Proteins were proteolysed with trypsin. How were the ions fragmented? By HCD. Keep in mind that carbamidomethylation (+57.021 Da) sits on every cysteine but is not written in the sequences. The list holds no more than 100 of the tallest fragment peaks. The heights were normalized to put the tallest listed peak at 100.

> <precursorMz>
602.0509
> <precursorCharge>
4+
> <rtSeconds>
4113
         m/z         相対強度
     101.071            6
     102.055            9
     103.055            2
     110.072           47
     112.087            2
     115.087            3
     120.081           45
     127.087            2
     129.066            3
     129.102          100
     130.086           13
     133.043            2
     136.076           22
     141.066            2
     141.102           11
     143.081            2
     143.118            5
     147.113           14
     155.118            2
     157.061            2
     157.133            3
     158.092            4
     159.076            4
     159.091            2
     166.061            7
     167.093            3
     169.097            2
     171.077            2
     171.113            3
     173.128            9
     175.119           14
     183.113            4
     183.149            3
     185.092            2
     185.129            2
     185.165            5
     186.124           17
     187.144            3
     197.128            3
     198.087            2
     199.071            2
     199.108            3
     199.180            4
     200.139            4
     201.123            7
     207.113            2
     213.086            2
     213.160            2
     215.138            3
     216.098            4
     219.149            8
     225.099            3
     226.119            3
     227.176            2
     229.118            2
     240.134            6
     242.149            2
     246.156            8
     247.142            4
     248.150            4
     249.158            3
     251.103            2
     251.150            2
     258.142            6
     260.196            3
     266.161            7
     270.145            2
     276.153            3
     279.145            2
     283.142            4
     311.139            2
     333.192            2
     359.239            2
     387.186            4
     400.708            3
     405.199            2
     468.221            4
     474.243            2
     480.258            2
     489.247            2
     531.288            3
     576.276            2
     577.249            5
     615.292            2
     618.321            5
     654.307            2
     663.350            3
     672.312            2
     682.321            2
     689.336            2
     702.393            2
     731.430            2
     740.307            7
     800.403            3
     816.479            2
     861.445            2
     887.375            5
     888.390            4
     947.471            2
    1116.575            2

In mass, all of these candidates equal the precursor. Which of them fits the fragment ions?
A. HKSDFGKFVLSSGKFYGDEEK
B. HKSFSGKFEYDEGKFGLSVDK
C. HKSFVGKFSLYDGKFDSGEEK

Best fit: A

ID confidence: very strong
Annotation: 147.11 -> y(1) | 276.15 -> y(2) | 405.20 -> y(3) | 577.25 -> y(5) | 740.31 -> y(6) | 887.38 -> y(7) | 387.19 -> y(10)^3+ | 266.16 -> b(2) | 468.22 -> b(4) | 615.29 -> b(5) | 672.31 -> b(6) | 800.40 -> b(7) | 400.71 -> b(7)^2+ | 947.47 -> b(8) | 474.24 -> b(8)^2+ | 129.10 -> y(1)-H2O | 130.09 -> y(1)-NH3 | 258.14 -> y(2)-H2O | 248.15 -> b(2)-H2O | 654.31 -> b(6)-H2O | 333.19 -> FGK internal | 480.26 -> FGKF internal | 102.06 -> immonium E | 110.07 -> immonium H | 120.08 -> immonium F | 136.08 -> immonium Y